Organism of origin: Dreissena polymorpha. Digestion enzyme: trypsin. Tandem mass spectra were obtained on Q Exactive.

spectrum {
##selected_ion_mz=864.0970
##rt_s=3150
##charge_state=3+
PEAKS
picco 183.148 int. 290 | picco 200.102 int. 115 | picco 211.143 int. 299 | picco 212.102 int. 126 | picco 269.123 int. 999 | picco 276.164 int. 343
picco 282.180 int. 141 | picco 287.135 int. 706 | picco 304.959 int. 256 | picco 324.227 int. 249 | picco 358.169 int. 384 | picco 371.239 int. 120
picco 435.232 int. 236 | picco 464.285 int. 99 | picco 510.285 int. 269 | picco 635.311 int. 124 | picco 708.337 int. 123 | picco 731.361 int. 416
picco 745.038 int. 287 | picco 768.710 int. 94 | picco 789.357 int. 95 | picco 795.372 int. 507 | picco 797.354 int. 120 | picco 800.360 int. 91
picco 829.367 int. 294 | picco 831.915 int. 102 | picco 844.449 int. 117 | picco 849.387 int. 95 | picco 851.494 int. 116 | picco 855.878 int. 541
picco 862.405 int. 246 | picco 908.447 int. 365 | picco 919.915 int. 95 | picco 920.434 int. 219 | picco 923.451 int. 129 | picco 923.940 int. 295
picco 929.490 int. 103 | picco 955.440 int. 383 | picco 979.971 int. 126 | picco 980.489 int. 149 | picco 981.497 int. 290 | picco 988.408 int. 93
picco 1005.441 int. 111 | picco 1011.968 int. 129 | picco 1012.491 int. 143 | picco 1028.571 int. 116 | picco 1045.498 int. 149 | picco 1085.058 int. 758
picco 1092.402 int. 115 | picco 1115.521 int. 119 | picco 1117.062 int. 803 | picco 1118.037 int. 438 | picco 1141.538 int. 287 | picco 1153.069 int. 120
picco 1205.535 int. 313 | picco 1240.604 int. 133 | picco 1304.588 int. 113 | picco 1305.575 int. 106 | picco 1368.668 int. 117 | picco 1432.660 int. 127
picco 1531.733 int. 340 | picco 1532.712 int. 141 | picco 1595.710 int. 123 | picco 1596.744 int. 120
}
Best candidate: GTQAPLLADKYQVC[Carbamidomethyl]HLSTGDM[Oxidation]LR - secure
Modified residues: carbamidomethylation on C14 and oxidation on M21 | Monoisotopic mass: 2589.2679 Da | Precursor mass error: +0.5 ppm | Bond coverage: 15 of 22 | Observed mass: 2589.269 Da | Residues whose order the peaks leave open: G1-Q3, P5-L6, T18-D20, M21-R23
Ion assignments: 269.123 -> b3-H2O, 1117.062 -> y19++, 1085.058 -> y19-CH4SO++, 287.135 -> b3, 795.372 -> y7, 731.361 -> y7-CH4SO, 358.169 -> b4, 955.440 -> y16++, 908.447 -> y8, 1205.535 -> y10, 981.497 -> y9-CH4SO, 1141.538 -> y10-CH4SO, 510.285 -> int(PLLAD), 324.227 -> int(PLL), 862.405 -> y14++, 435.232 -> y3, 1045.498 -> y9, 1012.491 -> b19-NH3++, 282.180 -> int(APL), 1240.604 -> y11-CH4SO, 1011.968 -> y17++, 1432.660 -> y12, 635.311 -> b12-NH3++, 1595.710 -> y13, 708.337 -> y6, 371.239 -> y3-CH4SO, 844.449 -> y8-CH4SO, 1304.588 -> y11, 789.357 -> y13-H2O++, 919.915 -> y15++, 768.710 -> y20+++